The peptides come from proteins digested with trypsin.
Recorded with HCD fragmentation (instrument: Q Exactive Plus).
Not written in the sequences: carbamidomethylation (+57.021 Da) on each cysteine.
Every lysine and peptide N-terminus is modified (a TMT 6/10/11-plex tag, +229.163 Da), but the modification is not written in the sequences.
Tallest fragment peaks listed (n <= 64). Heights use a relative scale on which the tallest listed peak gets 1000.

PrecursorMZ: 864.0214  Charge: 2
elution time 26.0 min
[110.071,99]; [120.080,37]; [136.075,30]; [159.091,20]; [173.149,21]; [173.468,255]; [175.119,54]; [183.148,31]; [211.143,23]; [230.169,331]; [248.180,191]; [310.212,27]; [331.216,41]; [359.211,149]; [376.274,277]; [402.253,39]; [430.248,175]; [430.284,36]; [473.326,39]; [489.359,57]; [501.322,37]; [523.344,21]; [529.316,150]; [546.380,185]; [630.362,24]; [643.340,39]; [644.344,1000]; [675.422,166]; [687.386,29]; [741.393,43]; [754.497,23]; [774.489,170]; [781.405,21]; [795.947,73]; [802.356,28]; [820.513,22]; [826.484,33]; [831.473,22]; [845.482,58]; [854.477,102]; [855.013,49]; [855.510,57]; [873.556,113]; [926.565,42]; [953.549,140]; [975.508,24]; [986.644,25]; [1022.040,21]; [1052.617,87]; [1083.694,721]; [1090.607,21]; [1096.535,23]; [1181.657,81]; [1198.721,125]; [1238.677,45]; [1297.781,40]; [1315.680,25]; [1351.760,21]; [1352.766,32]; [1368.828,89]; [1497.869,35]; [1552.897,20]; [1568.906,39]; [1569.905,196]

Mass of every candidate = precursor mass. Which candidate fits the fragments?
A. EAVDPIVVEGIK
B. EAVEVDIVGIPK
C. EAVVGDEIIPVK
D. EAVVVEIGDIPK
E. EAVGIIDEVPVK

Answer: A
Count the b and y ions that match: 22 for A, 9 for B, 8 for C, 9 for D and 8 for E.

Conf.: 99%
Peak assignments: y1 (376.274); y2 (489.359); y3 (546.380); y4 (675.422); y5 (774.489); y6 (873.556); y7 (986.644); y8 (1083.694); y9 (1198.721); y10 (1297.781); y11 (1368.828); b1 (359.211); b2 (430.248); b3 (529.316); b4 (644.344); b5 (741.393); b6 (854.477); b7 (953.549); b8 (1052.617); b9 (1181.657); b10 (1238.677); b11 (1351.760); a1 (331.216); a2 (402.253); a3 (501.322); a6 (826.484); precursor-H2O++ (855.013); precursor-NH3++ (855.510); PI-CO internal (183.148); PI internal (211.143); PIV internal (310.212); tag ion (230.169); b11 isotope (1352.766)